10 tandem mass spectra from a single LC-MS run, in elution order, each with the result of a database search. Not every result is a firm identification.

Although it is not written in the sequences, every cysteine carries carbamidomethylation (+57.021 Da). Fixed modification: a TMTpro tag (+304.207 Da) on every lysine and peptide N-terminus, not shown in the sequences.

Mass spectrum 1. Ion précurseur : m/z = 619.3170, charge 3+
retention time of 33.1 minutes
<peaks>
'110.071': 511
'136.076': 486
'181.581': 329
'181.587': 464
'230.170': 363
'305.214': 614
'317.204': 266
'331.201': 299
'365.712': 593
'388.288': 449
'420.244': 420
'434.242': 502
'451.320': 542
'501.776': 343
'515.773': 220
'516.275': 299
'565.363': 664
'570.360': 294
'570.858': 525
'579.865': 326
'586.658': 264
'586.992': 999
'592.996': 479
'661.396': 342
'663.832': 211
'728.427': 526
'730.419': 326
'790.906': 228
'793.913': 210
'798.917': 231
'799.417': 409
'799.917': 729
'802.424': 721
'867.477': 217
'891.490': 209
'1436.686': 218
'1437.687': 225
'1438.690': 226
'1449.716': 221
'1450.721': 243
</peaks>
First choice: RAES(ph)HYYNK - secure
Monoisotopic mass: 1854.9275 Da
Protein: ENTH domain-containing protein (PF3D7_1459600, Q8IKN5)
Residues: 296-304
Precursor neutral mass: 1854.929 Da
Order not fixed by the main ion series: R1-E3, S4-H5
Assigned peaks:
<peaks>
'110.071': 511 imm H
'136.076': 486 imm Y
'181.581': 329 ?
'181.587': 464 ?
'230.170': 363 ?
'305.214': 614 cleaved tag
'317.204': 266 ?
'331.201': 299 b3(2+)
'365.712': 593 b4-98(2+)
'388.288': 449 ?
'420.244': 420 ?
'434.242': 502 b5-98(2+)
'451.320': 542 y1
'501.776': 343 ?
'515.773': 220 b6-98(2+)
'516.275': 299 ?
'565.363': 664 y2
'570.360': 294 ?
'570.858': 525 ?
'579.865': 326 ?
'586.658': 264 precursor-98(3+)
'586.992': 999 ?
'592.996': 479 ?
'661.396': 342 b3
'663.832': 211 ?
'728.427': 526 y3
'730.419': 326 b4-98
'790.906': 228 ?
'793.913': 210 ?
'798.917': 231 ?
'799.417': 409 ?
'799.917': 729 ?
'802.424': 721 ?
'867.477': 217 b5-98
'891.490': 209 y4
'1436.686': 218 ?
'1437.687': 225 ?
'1438.690': 226 ?
'1449.716': 221 ?
'1450.721': 243 ?
</peaks>

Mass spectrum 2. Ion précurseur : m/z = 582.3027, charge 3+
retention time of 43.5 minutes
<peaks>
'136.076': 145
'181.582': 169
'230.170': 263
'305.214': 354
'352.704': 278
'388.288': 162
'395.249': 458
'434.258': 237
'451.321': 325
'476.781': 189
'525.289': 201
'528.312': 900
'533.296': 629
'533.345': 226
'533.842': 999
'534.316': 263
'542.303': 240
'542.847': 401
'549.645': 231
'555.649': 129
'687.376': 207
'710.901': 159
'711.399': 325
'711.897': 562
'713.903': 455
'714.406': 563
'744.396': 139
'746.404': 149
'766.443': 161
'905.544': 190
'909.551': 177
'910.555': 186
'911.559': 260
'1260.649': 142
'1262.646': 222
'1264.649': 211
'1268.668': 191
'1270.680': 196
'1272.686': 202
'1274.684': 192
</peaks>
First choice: ENRIYS(ph)M(ox)K - favoured or ENRIY(ph)SM(ox)K - outside chance
Protein: CCAAT-box DNA binding protein subunit B (PF3D7_0618000, C6KT20)
Residues: 413-420
Precursor neutral mass: 1743.886 Da
Assigned peaks (best match):
<peaks>
'136.076': 145 imm Y
'181.582': 169 ?
'230.170': 263 ?
'305.214': 354 cleaved tag
'352.704': 278 b3(2+)
'388.288': 162 ?
'395.249': 458 ?
'434.258': 237 b1
'451.321': 325 y1
'476.781': 189 ?
'525.289': 201 b6-98(2+)
'528.312': 900 ?
'533.296': 629 ?
'533.345': 226 ?
'533.842': 999 ?
'534.316': 263 ?
'542.303': 240 ?
'542.847': 401 ?
'549.645': 231 precursor-98(3+)
'555.649': 129 ?
'687.376': 207 b3-17
'710.901': 159 ?
'711.399': 325 ?
'711.897': 562 ?
'713.903': 455 ?
'714.406': 563 ?
'744.396': 139 ?
'746.404': 149 ?
'766.443': 161 ?
'905.544': 190 ?
'909.551': 177 ?
'910.555': 186 ?
'911.559': 260 ?
'1260.649': 142 ?
'1262.646': 222 ?
'1264.649': 211 ?
'1268.668': 191 ?
'1270.680': 196 ?
'1272.686': 202 ?
'1274.684': 192 ?
</peaks>

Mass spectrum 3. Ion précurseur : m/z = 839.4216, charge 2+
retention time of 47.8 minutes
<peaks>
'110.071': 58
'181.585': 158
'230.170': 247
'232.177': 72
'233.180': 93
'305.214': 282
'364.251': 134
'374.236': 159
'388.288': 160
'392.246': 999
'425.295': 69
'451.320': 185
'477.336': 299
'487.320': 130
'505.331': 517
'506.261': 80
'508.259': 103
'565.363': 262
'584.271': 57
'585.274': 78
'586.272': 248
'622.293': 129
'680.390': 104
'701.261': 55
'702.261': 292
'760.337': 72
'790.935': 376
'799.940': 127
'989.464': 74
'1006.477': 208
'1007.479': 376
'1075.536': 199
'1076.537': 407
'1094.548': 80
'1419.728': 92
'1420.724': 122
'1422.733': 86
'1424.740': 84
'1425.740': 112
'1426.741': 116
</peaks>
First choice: SIPS(ph)NDDNK - secure
Monoisotopic mass: 1676.8268 Da
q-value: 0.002
Protein: Uncharacterized protein (PF3D7_1457900, Q8IKQ1)
Residues: 202-210
Precursor neutral mass: 1676.829 Da
Order not fixed by the main ion series: P3-D6
Assigned peaks:
<peaks>
'110.071': 58 ?
'181.585': 158 ?
'230.170': 247 ?
'232.177': 72 ?
'233.180': 93 ?
'305.214': 282 cleaved tag
'364.251': 134 a1
'374.236': 159 ?
'388.288': 160 ?
'392.246': 999 b1
'425.295': 69 ?
'451.320': 185 y1
'477.336': 299 a2
'487.320': 130 b2-18
'505.331': 517 b2
'506.261': 80 ?
'508.259': 103 ?
'565.363': 262 y2
'584.271': 57 ?
'585.274': 78 ?
'586.272': 248 ?
'622.293': 129 ?
'680.390': 104 y3
'701.261': 55 ?
'702.261': 292 ?
'760.337': 72 ?
'790.935': 376 ?
'799.940': 127 ?
'989.464': 74 ?
'1006.477': 208 ?
'1007.479': 376 ?
'1075.536': 199 y7-98
'1076.537': 407 ?
'1094.548': 80 ?
'1419.728': 92 ?
'1420.724': 122 ?
'1422.733': 86 ?
'1424.740': 84 ?
'1425.740': 112 ?
'1426.741': 116 ?
</peaks>

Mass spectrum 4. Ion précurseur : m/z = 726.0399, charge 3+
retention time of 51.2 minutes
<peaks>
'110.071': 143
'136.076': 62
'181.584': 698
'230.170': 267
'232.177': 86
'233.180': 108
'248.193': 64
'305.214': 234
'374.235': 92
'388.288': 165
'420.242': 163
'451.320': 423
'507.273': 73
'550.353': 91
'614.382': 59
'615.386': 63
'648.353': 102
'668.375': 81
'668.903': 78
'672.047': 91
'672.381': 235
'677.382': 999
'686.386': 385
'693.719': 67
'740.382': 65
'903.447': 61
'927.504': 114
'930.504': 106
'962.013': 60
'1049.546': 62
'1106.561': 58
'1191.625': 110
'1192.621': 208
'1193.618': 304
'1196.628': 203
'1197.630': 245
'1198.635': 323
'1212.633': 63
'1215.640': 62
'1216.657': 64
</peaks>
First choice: DIDM(ox)S(ph)DESKK - probable
Monoisotopic mass: 2175.0952 Da
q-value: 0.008
Protein: Uncharacterized protein (PF3D7_1104300, Q8IIV9)
Residues: 830-839
Precursor neutral mass: 2175.098 Da
Order not fixed by the main ion series: I2-D3, M4-D6, E7-K9
Assigned peaks:
<peaks>
'110.071': 143 ?
'136.076': 62 ?
'181.584': 698 ?
'230.170': 267 ?
'232.177': 86 ?
'233.180': 108 ?
'248.193': 64 ?
'305.214': 234 cleaved tag
'374.235': 92 ?
'388.288': 165 ?
'420.242': 163 b1
'451.320': 423 y1
'507.273': 73 ?
'550.353': 91 y4(2+)
'614.382': 59 ?
'615.386': 63 ?
'648.353': 102 b3
'668.375': 81 ?
'668.903': 78 ?
'672.047': 91 ?
'672.381': 235 ?
'677.382': 999 ?
'686.386': 385 ?
'693.719': 67 ?
'740.382': 65 ?
'903.447': 61 ?
'927.504': 114 ?
'930.504': 106 ?
'962.013': 60 ?
'1049.546': 62 ?
'1106.561': 58 ?
'1191.625': 110 ?
'1192.621': 208 ?
'1193.618': 304 ?
'1196.628': 203 ?
'1197.630': 245 ?
'1198.635': 323 ?
'1212.633': 63 ?
'1215.640': 62 ?
'1216.657': 64 ?
</peaks>

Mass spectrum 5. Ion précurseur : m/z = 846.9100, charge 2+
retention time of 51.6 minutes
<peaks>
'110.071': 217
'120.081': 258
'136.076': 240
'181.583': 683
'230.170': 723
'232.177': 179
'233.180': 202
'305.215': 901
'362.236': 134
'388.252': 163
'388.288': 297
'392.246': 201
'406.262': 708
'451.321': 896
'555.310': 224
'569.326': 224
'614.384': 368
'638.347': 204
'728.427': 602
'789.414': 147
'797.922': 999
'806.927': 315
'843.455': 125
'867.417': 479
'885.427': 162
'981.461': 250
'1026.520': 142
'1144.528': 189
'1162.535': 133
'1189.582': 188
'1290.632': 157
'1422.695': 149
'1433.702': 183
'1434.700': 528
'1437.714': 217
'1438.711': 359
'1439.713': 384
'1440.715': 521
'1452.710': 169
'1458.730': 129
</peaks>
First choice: TYS(ph)NDNYK - secure
Monoisotopic mass: 1691.8053 Da
Protein: Uncharacterized protein (PF3D7_0717600, A0A143ZVJ7)
Residues: 62-69
Precursor neutral mass: 1691.805 Da
Order not fixed by the main ion series: S3-N4
Assigned peaks:
<peaks>
'110.071': 217 ?
'120.081': 258 ?
'136.076': 240 imm Y
'181.583': 683 ?
'230.170': 723 ?
'232.177': 179 ?
'233.180': 202 ?
'305.215': 901 cleaved tag
'362.236': 134 ?
'388.252': 163 ?
'388.288': 297 ?
'392.246': 201 ?
'406.262': 708 b1
'451.321': 896 y1
'555.310': 224 ?
'569.326': 224 b2
'614.384': 368 y2
'638.347': 204 b3-98
'728.427': 602 y3
'789.414': 147 ?
'797.922': 999 precursor-98(2+)
'806.927': 315 ?
'843.455': 125 y4
'867.417': 479 b5-98
'885.427': 162 ?
'981.461': 250 b6-98
'1026.520': 142 y6-98
'1144.528': 189 b7-98
'1162.535': 133 ?
'1189.582': 188 y7-98
'1290.632': 157 ?
'1422.695': 149 ?
'1433.702': 183 ?
'1434.700': 528 ?
'1437.714': 217 ?
'1438.711': 359 ?
'1439.713': 384 ?
'1440.715': 521 ?
'1452.710': 169 ?
'1458.730': 129 ?
</peaks>

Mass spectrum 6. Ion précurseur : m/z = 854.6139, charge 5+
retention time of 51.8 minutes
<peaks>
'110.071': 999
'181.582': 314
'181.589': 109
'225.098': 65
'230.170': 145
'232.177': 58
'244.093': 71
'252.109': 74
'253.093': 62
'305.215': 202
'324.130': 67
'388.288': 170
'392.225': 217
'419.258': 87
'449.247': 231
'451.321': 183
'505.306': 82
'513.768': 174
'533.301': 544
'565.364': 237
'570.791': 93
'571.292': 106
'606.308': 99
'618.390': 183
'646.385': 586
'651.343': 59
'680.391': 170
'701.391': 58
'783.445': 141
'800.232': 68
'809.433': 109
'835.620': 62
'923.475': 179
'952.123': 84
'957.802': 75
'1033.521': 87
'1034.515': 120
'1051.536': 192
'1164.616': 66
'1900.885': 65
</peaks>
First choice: NNLHNENAS(ph)NKLNENTGNDADHIQNEDNK - uncertain or NNLHNENASNKLNENT(ph)GNDADHIQNEDNK - outside chance
Protein: Ubiquitin-like protein, putative (PF3D7_0922100, Q8I2T2)
Residues: 1224-1252
Precursor neutral mass: 4268.033 Da
Assigned peaks (best match):
<peaks>
'110.071': 999 imm H
'181.582': 314 ?
'181.589': 109 ?
'225.098': 65 int DH-28
'230.170': 145 ?
'232.177': 58 ?
'244.093': 71 int NE
'252.109': 74 int HN
'253.093': 62 int DH
'305.215': 202 cleaved tag
'324.130': 67 int ADH
'388.288': 170 ?
'392.225': 217 b4(2+)
'419.258': 87 b1
'449.247': 231 b5(2+)
'451.321': 183 y1
'505.306': 82 a2
'513.768': 174 b6(2+)
'533.301': 544 b2
'565.364': 237 y2
'570.791': 93 b7(2+)
'571.292': 106 b7(2+) M+1
'606.308': 99 b8(2+)
'618.390': 183 a3
'646.385': 586 b3
'651.343': 59 y8(2+)
'680.391': 170 y3
'701.391': 58 ?
'783.445': 141 b4
'800.232': 68 ?
'809.433': 109 y4
'835.620': 62 ?
'923.475': 179 y5
'952.123': 84 ?
'957.802': 75 ?
'1033.521': 87 y6-18
'1034.515': 120 y6-17
'1051.536': 192 y6
'1164.616': 66 y7
'1900.885': 65 ?
</peaks>

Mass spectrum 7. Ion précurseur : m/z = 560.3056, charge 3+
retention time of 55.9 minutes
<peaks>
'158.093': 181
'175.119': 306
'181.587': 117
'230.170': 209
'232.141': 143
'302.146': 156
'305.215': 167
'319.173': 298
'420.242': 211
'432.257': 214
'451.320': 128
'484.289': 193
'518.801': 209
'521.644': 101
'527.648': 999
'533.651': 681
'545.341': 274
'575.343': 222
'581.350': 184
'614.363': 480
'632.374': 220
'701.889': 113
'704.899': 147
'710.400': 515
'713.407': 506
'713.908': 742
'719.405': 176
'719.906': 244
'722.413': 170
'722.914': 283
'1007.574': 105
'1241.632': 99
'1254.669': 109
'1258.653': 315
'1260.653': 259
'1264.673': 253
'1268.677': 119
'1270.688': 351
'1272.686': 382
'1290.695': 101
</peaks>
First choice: DKDS(ph)IISGR - secure
Monoisotopic mass: 1677.8948 Da
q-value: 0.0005
Protein: Uncharacterized protein (PF3D7_1435600, Q8ILA8)
Residues: 683-691
Precursor neutral mass: 1677.895 Da
Order not fixed by the main ion series: K2-D3
Assigned peaks:
<peaks>
'158.093': 181 y1-17
'175.119': 306 y1
'181.587': 117 ?
'230.170': 209 ?
'232.141': 143 y2
'302.146': 156 y3-17
'305.215': 167 cleaved tag
'319.173': 298 y3
'420.242': 211 b1
'432.257': 214 y4
'451.320': 128 ?
'484.289': 193 b3(2+)
'518.801': 209 b4-98(2+)
'521.644': 101 ?
'527.648': 999 precursor-98(3+)
'533.651': 681 ?
'545.341': 274 y5
'575.343': 222 b5-98(2+)
'581.350': 184 y8-98(2+)
'614.363': 480 y6-98
'632.374': 220 ?
'701.889': 113 ?
'704.899': 147 ?
'710.400': 515 ?
'713.407': 506 ?
'713.908': 742 ?
'719.405': 176 ?
'719.906': 244 ?
'722.413': 170 ?
'722.914': 283 ?
'1007.574': 105 ?
'1241.632': 99 ?
'1254.669': 109 ?
'1258.653': 315 ?
'1260.653': 259 ?
'1264.673': 253 ?
'1268.677': 119 ?
'1270.688': 351 ?
'1272.686': 382 ?
'1290.695': 101 ?
</peaks>

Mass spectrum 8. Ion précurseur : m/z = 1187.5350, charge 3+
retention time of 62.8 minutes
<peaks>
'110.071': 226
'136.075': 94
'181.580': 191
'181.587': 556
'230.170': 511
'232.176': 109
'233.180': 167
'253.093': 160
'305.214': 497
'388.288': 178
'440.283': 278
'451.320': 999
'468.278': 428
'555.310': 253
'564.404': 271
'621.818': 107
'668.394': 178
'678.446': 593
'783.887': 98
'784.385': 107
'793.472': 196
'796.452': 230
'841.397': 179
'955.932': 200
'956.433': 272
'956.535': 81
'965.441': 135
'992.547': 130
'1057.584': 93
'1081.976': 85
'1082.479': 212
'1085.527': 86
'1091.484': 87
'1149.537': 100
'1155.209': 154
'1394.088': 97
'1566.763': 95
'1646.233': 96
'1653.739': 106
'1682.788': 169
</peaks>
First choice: YSLQCERQNT(ph)DNDHDENTYDNIK - secure
Monoisotopic mass: 3559.5808 Da
Protein: Uncharacterized protein (PF3D7_0604300, C6KSP1)
Residues: 563-585
Precursor neutral mass: 3559.583 Da
Order not fixed by the main ion series: C5-E6, R7-N17
Assigned peaks:
<peaks>
'110.071': 226 imm H
'136.075': 94 imm Y
'181.580': 191 ?
'181.587': 556 ?
'230.170': 511 ?
'232.176': 109 ?
'233.180': 167 ?
'253.093': 160 int DH
'305.214': 497 cleaved tag
'388.288': 178 ?
'440.283': 278 a1
'451.320': 999 y1
'468.278': 428 b1
'555.310': 253 b2
'564.404': 271 y2
'621.818': 107 ?
'668.394': 178 b3
'678.446': 593 y3
'783.887': 98 b10-98(2+)
'784.385': 107 b10-98(2+) M+1
'793.472': 196 y4
'796.452': 230 b4
'841.397': 179 b11-98(2+)
'955.932': 200 b13-98(2+)
'956.433': 272 b13-98(2+) M+1
'956.535': 81 y5
'965.441': 135 ?
'992.547': 130 ?
'1057.584': 93 y6
'1081.976': 85 b15-98(2+)
'1082.479': 212 b15-98(2+) M+1
'1085.527': 86 b6
'1091.484': 87 ?
'1149.537': 100 ?
'1155.209': 154 ?
'1394.088': 97 ?
'1566.763': 95 b10-98
'1646.233': 96 ?
'1653.739': 106 ?
'1682.788': 169 ?
</peaks>

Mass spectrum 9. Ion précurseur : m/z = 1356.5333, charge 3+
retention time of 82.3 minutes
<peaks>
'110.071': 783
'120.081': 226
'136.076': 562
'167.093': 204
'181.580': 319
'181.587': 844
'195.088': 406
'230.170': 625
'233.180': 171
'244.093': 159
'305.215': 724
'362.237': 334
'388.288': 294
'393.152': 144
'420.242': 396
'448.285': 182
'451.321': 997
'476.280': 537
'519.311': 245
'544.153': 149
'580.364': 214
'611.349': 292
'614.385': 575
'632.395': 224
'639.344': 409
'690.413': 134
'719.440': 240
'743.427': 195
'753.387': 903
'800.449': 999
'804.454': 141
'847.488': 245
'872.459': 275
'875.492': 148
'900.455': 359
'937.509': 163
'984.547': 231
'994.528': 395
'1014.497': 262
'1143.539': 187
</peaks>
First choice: GNYNFNEECAYDDS(ph)DEDDEYEDGHGEYK - uncertain or GNYNFNEECAYDDSDEDDEY(ph)EDGHGEYK - outside chance or GNYNFNEECAY(ph)DDSDEDDEYEDGHGEYK - outside chance
Protein: RAVE complex protein Rav1 C-terminal domain-containing protein (PF3D7_0804500, A0A143ZZV5)
Residues: 1391-1418
Precursor neutral mass: 4066.578 Da
Assigned peaks (best match):
<peaks>
'110.071': 783 imm H
'120.081': 226 imm F
'136.076': 562 imm Y
'167.093': 204 int GH-28
'181.580': 319 ?
'181.587': 844 ?
'195.088': 406 int GH
'230.170': 625 ?
'233.180': 171 ?
'244.093': 159 int NE
'305.215': 724 cleaved tag
'362.237': 334 b1
'388.288': 294 ?
'393.152': 144 ?
'420.242': 396 ?
'448.285': 182 a2
'451.321': 997 y1
'476.280': 537 b2
'519.311': 245 ?
'544.153': 149 ?
'580.364': 214 ?
'611.349': 292 a3
'614.385': 575 y2
'632.395': 224 ?
'639.344': 409 b3
'690.413': 134 ?
'719.440': 240 ?
'743.427': 195 y3
'753.387': 903 b4
'800.449': 999 y4
'804.454': 141 ?
'847.488': 245 ?
'872.459': 275 a5
'875.492': 148 ?
'900.455': 359 b5
'937.509': 163 y5
'984.547': 231 ?
'994.528': 395 y6
'1014.497': 262 b6
'1143.539': 187 b7
</peaks>

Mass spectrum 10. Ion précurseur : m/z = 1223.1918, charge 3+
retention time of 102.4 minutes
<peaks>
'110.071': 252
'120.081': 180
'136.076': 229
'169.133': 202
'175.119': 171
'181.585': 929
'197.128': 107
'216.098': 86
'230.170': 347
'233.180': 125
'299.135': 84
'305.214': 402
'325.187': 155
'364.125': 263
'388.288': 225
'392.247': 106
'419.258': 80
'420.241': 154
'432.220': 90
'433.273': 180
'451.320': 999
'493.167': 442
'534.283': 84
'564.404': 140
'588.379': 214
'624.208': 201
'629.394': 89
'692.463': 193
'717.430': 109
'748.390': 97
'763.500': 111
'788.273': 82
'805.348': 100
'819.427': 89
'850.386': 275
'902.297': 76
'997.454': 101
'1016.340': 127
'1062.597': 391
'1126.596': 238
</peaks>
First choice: DNSNDFM(ox)LEGSDEDDTCYELDT(ph)LHK - outside chance or DNSNDFM(ox)LEGS(ph)DEDDTCYELDTLHK - outside chance or DNSNDFM(ox)LEGSDEDDTCY(ph)ELDTLHK - outside chance or DNSNDFM(ox)LEGSDEDDT(ph)CYELDTLHK - outside chance
Protein: ABC transporter I family member 1, putative (PF3D7_0319700, O97278)
Residues: 829-853
Precursor neutral mass: 3666.554 Da
Assigned peaks (best match):
<peaks>
'110.071': 252 imm H
'120.081': 180 imm F
'136.076': 229 imm Y
'169.133': 202 ?
'175.119': 171 ?
'181.585': 929 ?
'197.128': 107 ?
'216.098': 86 ?
'230.170': 347 ?
'233.180': 125 ?
'299.135': 84 ?
'305.214': 402 cleaved tag
'325.187': 155 ?
'364.125': 263 ?
'388.288': 225 ?
'392.247': 106 a1
'419.258': 80 ?
'420.241': 154 b1
'432.220': 90 ?
'433.273': 180 ?
'451.320': 999 y1
'493.167': 442 ?
'534.283': 84 b2
'564.404': 140 ?
'588.379': 214 y2
'624.208': 201 ?
'629.394': 89 ?
'692.463': 193 ?
'717.430': 109 ?
'748.390': 97 ?
'763.500': 111 ?
'788.273': 82 ?
'805.348': 100 ?
'819.427': 89 ?
'850.386': 275 b5
'902.297': 76 ?
'997.454': 101 b6
'1016.340': 127 ?
'1062.597': 391 ?
'1126.596': 238 ?
</peaks>

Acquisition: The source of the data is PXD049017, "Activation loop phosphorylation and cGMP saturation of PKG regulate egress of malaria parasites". Taxonomy: Plasmodium falciparum 3D7. The study examines how stimulation loop phosphorylation (T695) and cGMP binding regulate the Plasmodium falciparum cGMP-dependent protein kinase PKG during egress. Schizonts from a PKG-GFP control line and rapamycin-treated T695A and T695E mutant lines were synchronised with compound 2, released for 15 minutes, and profiled by TMTpro 18-plex phosphoproteomics. All conditions are mixed in each run. Experimental condition: strain: 3D7; material: schizonts; treatment: compound 2 for 2 h then washout for 15 min; extract: phosphopeptides (SMOAC TiO2 and Fe-NTA), high pH reversed-phase fraction; tmt mix: PKG-GFP control, pkg T695A and pkg T695E lines (rapamycin treated), 3 biological x 2 technical replicates; fraction: 4. Digest: trypsin. These are HCD spectra acquired on Orbitrap Eclipse.